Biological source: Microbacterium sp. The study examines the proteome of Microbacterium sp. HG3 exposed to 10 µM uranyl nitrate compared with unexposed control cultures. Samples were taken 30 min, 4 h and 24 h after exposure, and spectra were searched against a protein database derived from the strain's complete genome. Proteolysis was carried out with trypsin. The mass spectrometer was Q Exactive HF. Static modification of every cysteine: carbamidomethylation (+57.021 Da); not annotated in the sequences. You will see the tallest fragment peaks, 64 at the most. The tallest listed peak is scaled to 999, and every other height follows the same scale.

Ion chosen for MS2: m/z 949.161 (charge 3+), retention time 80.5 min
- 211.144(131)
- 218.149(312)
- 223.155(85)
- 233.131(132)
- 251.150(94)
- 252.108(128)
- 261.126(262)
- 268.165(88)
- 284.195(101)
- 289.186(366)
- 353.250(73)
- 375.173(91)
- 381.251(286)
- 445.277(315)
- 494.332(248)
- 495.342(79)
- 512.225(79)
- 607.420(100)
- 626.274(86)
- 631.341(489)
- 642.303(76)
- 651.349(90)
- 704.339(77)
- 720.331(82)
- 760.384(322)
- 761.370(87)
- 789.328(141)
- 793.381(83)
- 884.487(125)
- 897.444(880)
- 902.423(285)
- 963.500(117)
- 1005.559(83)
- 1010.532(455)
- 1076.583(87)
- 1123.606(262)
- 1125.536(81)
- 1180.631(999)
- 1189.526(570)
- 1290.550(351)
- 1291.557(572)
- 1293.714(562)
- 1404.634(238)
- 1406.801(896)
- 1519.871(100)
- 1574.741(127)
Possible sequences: {"M[Oxidation]LNHNYIGTEHILLGLIHEGEGVAAK": 0.99}
Mods: oxidation on M1
Elemental formula: C126H201N35O38S
Intensity explained: 73%
Bonds covered: 19 of 25
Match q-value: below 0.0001
Measured neutral mass: 2844.461 Da
Order not fixed by the main ion series: M1-L2, G8-E10, G20-E21, G22-V23, A25-K26
Matched peaks:
mz,ion
1180.63,y12
1406.80,y14
897.44,y9
1189.53,b10
1293.71,y13
631.34,y7
1010.53,y10
289.19,y3
760.38,y8
445.28,y5
218.15,y2
902.42,b7
261.13,b2
1123.61,y11
789.33,b6
233.13,a2
252.11,internal NH
884.49,y17-H2O++
284.20,internal LLG
1519.87,y15
251.15,internal HI
375.17,b3
626.27,b5
223.16,internal HI-CO
720.33,b12++
1125.54,b10-CH4SO
512.23,b4